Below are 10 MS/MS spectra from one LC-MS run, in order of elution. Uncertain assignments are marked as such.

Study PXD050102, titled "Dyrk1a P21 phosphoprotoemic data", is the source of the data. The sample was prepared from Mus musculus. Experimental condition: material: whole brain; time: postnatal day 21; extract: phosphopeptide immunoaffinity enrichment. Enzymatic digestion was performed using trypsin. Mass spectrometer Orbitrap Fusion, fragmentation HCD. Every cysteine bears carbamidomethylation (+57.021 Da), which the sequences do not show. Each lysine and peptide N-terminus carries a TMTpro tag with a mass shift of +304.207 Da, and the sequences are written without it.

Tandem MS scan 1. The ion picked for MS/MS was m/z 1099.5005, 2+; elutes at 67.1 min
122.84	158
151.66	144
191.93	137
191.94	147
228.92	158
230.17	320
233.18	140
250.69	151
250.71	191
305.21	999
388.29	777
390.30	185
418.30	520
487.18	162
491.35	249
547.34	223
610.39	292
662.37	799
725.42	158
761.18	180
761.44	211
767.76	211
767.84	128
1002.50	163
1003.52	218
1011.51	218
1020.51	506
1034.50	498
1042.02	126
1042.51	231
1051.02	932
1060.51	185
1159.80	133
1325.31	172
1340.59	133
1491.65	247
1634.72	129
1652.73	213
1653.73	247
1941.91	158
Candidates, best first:
* SLFFY(ph)MDSFMPICR: very low
* LPT(ph)PSMMNDYYAASPR: very low
More than one sequence is compatible with the scan.
Precursor neutral mass: 2196.986 Da
Interpreted peaks for the first candidate: [(305.21, "cleaved tag"), (1042.51, "b5"), (1653.73, "b10")]

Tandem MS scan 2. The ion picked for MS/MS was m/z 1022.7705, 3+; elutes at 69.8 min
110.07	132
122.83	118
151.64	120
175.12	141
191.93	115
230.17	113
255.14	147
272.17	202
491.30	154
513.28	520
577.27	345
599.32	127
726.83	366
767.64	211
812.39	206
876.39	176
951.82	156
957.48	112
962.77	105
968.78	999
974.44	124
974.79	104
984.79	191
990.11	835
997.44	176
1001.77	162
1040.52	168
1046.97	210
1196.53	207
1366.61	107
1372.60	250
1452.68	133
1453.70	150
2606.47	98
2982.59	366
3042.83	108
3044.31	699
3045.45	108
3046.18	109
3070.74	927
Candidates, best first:
* YEQS(ph)EEREDYSQYVPSDGTM(ox)PR: fairly high
Precursor neutral mass: 3065.290 Da | Order not shown by the fragments: Y1-V14, P15-D17, G18-M20
Interpreted peaks: [(175.12, "y1"), (255.14, "y2-NH3"), (272.17, "y2"), (513.28, "y5-CH4SO"), (577.27, "y5"), (726.83, "b9-H3PO4++"), (812.39, "y8-CH4SO"), (876.39, "y8"), (990.11, "precursor-H3PO4+++"), (997.44, "b13-H3PO4++"), (1046.97, "b14-H3PO4++"), (1196.53, "b17-H3PO4++"), (1452.68, "b9-H3PO4")]

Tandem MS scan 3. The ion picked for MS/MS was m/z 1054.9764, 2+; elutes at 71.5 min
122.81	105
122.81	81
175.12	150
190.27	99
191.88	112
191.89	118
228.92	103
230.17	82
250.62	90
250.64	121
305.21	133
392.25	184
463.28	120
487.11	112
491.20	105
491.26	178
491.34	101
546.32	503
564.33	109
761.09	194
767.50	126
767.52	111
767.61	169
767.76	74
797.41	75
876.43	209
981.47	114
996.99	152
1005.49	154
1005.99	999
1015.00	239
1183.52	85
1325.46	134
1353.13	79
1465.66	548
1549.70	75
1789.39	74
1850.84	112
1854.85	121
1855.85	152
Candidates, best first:
* SAT(ph)PANSDSESENFLR: fairly high
Precursor neutral mass: 2107.938 Da | Order not shown by the fragments: P4-N6, S7-D8, S9-L15
Interpreted peaks: [(175.12, "y1"), (305.21, "cleaved tag"), (392.25, "b1"), (463.28, "b2"), (546.32, "b3-H3PO4"), (876.43, "y7-H2O"), (981.47, "y8"), (1005.99, "precursor-H3PO4++"), (1183.52, "y10"), (1465.66, "y13")]

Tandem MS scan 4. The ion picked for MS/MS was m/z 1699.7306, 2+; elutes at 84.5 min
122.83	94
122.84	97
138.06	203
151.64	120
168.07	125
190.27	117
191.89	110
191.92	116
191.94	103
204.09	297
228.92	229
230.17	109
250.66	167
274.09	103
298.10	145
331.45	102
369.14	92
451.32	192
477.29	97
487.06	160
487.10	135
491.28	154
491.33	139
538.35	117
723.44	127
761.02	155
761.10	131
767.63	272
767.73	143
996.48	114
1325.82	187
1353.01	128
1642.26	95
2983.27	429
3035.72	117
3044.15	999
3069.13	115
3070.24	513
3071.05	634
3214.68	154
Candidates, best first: unidentified
Precursor neutral mass: 3397.447 Da

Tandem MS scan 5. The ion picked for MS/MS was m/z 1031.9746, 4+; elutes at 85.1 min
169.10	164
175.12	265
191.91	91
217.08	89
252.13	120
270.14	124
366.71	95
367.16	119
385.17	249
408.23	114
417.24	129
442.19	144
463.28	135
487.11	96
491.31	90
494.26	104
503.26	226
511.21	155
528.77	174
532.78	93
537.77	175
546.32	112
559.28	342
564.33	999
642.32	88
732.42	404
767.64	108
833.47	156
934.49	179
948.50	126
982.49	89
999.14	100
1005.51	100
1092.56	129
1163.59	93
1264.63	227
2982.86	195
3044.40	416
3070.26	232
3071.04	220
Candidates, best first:
* M(ox)S(ph)WGTELWDQFDS(ph)LDKHTQWGIDFLER: very low
* M(ox)SWGT(ph)ELWDQFDS(ph)LDKHTQWGIDFLER: very low
* M(ox)S(ph)WGT(ph)ELWDQFDSLDKHTQWGIDFLER: very low
Too few site-determining ions to place the modification firmly.
Precursor neutral mass: 4123.869 Da
Interpreted peaks for the first candidate: [(175.12, "y1"), (417.24, "y3"), (1163.59, "y9"), (1264.63, "y10")]

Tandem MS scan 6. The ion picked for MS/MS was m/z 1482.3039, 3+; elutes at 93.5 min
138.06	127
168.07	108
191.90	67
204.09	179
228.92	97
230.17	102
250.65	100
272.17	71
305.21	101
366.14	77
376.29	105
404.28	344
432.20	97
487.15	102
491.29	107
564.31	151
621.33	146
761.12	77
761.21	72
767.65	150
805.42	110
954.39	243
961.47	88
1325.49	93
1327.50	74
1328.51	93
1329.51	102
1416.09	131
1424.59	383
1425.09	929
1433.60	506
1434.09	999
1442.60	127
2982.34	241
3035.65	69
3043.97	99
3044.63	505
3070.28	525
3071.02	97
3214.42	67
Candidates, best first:
* DNS(ph)PDQDQHQSDNESFSETQPTQVQDDLAES(ph)GK: low
* CMPSCREAQQGGTSLGGCPVQCHCSHHSET(ph)RIGYR: very low
Precursor neutral mass: 4443.890 Da
Interpreted peaks for the first candidate: [(305.21, "cleaved tag"), (1328.51, "b20-H2O++")]

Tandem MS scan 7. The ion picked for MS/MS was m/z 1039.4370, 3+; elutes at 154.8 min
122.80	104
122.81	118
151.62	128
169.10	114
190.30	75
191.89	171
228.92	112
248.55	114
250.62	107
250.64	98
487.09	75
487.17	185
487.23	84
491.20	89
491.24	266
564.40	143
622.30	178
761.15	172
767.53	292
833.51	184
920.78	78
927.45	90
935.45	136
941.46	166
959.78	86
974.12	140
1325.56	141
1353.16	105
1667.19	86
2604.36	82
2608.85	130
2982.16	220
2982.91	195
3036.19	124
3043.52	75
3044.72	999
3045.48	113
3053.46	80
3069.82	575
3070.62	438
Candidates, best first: no confident match
Precursor neutral mass: 3115.289 Da

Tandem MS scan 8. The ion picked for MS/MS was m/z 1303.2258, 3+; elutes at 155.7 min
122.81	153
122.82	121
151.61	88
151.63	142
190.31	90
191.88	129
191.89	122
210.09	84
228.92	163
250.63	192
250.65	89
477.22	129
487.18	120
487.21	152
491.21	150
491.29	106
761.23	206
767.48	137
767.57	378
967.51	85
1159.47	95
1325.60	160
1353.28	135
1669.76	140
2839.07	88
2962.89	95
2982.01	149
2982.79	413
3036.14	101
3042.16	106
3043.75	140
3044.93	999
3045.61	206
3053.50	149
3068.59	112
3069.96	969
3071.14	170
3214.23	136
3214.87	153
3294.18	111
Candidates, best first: unknown
Precursor neutral mass: 3906.656 Da

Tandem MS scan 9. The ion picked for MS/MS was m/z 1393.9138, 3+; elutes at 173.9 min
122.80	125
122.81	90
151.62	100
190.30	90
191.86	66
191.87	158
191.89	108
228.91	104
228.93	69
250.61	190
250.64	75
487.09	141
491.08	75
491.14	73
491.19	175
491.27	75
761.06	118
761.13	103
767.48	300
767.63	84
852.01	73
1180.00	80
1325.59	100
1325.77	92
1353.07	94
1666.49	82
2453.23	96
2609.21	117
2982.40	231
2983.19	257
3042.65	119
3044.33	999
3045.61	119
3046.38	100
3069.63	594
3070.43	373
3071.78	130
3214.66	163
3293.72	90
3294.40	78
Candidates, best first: unknown
Precursor neutral mass: 4178.720 Da

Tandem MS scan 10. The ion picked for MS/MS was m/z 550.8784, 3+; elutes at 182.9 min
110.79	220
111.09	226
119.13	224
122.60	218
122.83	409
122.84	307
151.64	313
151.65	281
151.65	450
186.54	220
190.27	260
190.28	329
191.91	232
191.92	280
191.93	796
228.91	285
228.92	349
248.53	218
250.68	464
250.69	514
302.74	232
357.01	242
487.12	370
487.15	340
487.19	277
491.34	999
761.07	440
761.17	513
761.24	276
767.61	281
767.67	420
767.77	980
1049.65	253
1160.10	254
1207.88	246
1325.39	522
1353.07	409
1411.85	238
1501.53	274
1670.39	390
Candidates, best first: unassigned
Precursor neutral mass: 1649.613 Da